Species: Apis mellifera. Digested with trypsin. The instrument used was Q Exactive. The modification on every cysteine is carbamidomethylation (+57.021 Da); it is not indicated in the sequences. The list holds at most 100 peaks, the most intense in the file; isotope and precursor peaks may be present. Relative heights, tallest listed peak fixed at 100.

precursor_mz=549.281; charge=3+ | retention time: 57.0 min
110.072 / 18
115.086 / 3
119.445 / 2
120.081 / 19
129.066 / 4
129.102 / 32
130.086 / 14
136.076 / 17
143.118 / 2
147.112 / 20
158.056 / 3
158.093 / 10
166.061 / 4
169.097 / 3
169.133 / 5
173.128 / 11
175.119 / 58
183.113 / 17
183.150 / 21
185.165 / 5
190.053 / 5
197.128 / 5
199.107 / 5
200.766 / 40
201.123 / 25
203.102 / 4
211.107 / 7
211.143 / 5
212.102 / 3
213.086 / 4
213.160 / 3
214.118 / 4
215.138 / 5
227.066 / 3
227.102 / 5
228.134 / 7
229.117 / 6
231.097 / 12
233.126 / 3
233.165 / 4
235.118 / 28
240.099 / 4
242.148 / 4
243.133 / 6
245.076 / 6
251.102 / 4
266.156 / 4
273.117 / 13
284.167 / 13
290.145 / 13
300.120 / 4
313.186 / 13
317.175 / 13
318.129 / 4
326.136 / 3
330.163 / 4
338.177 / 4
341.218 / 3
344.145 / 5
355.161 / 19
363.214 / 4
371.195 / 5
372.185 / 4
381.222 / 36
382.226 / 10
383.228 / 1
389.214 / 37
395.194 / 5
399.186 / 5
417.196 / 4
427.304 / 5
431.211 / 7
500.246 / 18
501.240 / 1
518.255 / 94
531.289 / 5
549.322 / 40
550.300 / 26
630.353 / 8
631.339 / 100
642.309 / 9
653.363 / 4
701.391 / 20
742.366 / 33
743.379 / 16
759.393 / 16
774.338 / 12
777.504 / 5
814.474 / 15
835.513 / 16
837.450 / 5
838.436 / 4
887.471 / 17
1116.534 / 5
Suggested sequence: LSTEVEDLQIEVDR [almost certain, 99%]
PTMs: none
Calculated monoisotopic mass: 1644.8206 Da
Explained intensity: 47%
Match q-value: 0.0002
Taxon: Apis mellifera
Interpreted peaks:
158.093 → y1-NH3
173.128 → a2
175.119 → y1
183.113 → b2-H2O
201.123 → b2
203.102 → int. TE-CO
211.107 → int. EV-H2O
213.086 → int. TE-H2O
215.138 → int. IE-CO
227.066 → int. ED-H2O
229.117 → int. EV
231.097 → int. TE
242.148 → int. LQ
243.133 → int. IE
245.076 → int. ED
273.117 → y2-NH3
290.145 → y2
300.120 → int. STE-H2O
318.129 → int. STE
326.136 → int. VED-H2O
330.163 → int. TEV
344.145 → int. VED
371.195 → y6-H2O++
372.185 → y3-NH3
389.214 → y3
417.196 → int. STEV
431.211 → b4
500.246 → y4-H2O
518.255 → y4
631.339 → y5
742.366 → y6-NH3
759.393 → y6
774.338 → b7
1116.534 → y9